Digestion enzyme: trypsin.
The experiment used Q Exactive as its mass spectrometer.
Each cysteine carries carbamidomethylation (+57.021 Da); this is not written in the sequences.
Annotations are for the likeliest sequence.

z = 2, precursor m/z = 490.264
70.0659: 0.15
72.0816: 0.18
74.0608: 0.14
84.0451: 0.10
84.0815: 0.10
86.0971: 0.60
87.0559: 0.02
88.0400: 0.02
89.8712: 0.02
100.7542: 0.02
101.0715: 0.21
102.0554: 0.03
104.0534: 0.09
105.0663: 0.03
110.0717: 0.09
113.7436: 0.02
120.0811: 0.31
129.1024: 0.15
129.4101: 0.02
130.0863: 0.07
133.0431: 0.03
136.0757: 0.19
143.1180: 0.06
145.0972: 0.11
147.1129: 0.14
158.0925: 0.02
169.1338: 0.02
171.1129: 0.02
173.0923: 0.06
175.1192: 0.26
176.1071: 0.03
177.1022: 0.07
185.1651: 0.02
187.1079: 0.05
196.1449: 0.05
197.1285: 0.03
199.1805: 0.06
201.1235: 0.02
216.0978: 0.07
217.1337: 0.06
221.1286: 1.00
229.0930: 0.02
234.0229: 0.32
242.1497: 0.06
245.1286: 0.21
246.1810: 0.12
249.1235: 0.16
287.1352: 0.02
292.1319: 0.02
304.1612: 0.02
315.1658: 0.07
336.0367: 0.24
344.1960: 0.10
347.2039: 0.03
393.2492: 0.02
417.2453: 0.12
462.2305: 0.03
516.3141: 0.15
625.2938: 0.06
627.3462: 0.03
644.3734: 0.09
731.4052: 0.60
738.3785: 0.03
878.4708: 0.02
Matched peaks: 175.1192 y1 +R, 304.1612 y2 +E, 417.2453 y3 +I, 516.3141 y4 +V, 644.3734 y5 +Q, 731.4052 y6 +S, 878.4708 y7 +F, 249.1235 b2 +TF, 158.0925 y1-NH3, 287.1352 y2-NH3, 627.3462 y5-NH3, 74.0608 a1, 221.1286 a2, 216.0978 SQ internal, 315.1658 SQV internal, 72.0816 immonium V, 84.0451 immonium E-H2O, 86.0971 immonium L/I, 101.0715 immonium Q, 102.0554 immonium E, 120.0811 immonium F
Sequences that fit:
  TFSQVIER, 0.99
PTMs: none
Elemental formula: C43H70N12O14
Monoisotopic mass: 978.5134 Da
Matched intensity: 58%
Precursor neutral mass: 978.513 Da